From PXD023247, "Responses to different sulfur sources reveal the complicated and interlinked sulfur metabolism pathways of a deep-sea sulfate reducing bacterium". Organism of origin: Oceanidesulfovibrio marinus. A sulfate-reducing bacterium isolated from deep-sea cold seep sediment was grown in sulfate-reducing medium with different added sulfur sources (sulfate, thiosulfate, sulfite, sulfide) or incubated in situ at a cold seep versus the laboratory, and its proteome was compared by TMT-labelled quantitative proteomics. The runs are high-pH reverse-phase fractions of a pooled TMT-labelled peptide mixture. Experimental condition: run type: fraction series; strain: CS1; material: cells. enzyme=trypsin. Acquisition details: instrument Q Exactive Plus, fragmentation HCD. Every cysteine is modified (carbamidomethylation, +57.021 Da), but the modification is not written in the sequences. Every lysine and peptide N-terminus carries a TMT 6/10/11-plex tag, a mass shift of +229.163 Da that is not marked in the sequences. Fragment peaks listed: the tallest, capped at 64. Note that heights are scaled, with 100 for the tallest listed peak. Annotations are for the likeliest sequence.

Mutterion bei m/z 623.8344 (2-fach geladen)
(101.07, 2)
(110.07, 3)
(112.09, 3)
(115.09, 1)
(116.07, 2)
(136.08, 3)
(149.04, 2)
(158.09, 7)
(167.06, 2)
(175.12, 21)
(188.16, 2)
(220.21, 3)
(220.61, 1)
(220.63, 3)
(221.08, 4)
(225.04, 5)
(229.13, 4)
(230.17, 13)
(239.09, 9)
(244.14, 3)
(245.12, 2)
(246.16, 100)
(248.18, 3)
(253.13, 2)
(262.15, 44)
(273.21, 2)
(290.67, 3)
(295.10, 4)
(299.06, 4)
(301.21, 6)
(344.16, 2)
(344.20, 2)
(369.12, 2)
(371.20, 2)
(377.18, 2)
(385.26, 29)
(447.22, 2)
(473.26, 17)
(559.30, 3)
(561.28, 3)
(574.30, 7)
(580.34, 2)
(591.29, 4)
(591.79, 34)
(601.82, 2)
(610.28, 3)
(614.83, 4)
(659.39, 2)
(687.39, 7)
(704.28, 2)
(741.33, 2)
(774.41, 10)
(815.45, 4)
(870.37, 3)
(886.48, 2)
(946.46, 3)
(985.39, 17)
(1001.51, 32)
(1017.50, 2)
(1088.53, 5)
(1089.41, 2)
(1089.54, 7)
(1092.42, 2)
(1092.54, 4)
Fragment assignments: 101.07 -> immonium Q, 112.09 -> immonium R-NH3, 158.09 -> y1-NH3, 175.12 -> y1, 229.13 -> y2-NH3, 230.17 -> whole tag, 246.16 -> y2, 273.21 -> a1, 301.21 -> b1, 344.16 -> y3-NH3, 473.26 -> b3, 574.30 -> b4, 614.83 -> precursor-H2O++, 659.39 -> a5, 687.39 -> b5, 774.41 -> y7, 815.45 -> b6, 886.48 -> b7, 946.46 -> y9, 1001.51 -> b8
Peptide: AGDTIQADAR (confident)
Modifications: only the fixed ones
Backbone bonds with an ion: 8 of 9
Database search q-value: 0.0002
From protein: Glycogen debranching enzyme GlgX (glgX, A0A6P1ZEC9)
Location: 682-691
Organism: Oceanidesulfovibrio marinus
Residues whose order the peaks leave open: G2-D3
Probably mixed in: GCYMEDSR [z=2] - 262.15 -> y2, 377.18 -> y3, 447.22 -> b2, 610.28 -> b3, 741.33 -> b4, 870.37 -> b5, 985.39 -> b6